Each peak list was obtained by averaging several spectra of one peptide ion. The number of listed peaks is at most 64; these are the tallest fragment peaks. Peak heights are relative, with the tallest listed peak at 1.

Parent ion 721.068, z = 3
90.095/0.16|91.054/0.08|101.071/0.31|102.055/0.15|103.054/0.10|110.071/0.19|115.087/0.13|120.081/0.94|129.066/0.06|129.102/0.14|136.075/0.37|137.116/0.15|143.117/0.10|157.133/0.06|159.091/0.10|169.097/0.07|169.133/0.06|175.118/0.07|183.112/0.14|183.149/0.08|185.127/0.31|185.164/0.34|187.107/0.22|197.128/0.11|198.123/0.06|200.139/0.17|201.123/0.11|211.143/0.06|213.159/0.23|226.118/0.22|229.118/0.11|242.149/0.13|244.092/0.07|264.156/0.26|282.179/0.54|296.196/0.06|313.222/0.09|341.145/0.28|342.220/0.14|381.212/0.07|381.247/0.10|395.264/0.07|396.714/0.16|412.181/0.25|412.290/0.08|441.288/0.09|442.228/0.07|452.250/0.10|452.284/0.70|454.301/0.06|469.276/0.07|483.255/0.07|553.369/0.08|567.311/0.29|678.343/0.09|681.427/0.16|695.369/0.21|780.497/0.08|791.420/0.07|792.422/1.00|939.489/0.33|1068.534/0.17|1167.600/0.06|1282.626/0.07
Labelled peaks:
  185.127 y_1
  282.179 y_2
  381.247 y_3
  452.284 y_4
  567.311 y_5
  695.369 y_6
  792.422 y_7
  396.714 y_7 2+
  939.489 y_8
  1068.534 y_9
  1167.600 y_10
  1282.626 y_11
  213.159 b_2
  553.369 b_5
  681.427 b_7
  780.497 b_8
  678.343 y_6-NH3
  185.164 a_2
  313.222 a_3
  129.066 int GA
  169.133 int VP-CO
  197.128 int VP
  198.123 int PQ-CO
  201.123 int VE-CO
  226.118 int PQ
  229.118 int VE
  242.149 int IGA
  244.092 int QD
  341.145 int PQD
  412.181 int PQDA
  101.071 immonium Q
  102.055 immonium E
  120.081 immonium F
Candidate: IVQVIGAVVDVEFPQDAVPR[Label:13C(6)15N(4)] (99%)
Molecular formula: C92[13C]6H159N21[15N]4O29; Monoisotopic mass: 2160.1818 Da; Share of listed intensity explained: 69%; Backbone bonds with an ion: 15 of 19; Order not shown by the fragments: I1-V2, Q3-I5, G6-A7

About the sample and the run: This one is from Escherichia coli. Tandem mass spectra were obtained by HCD.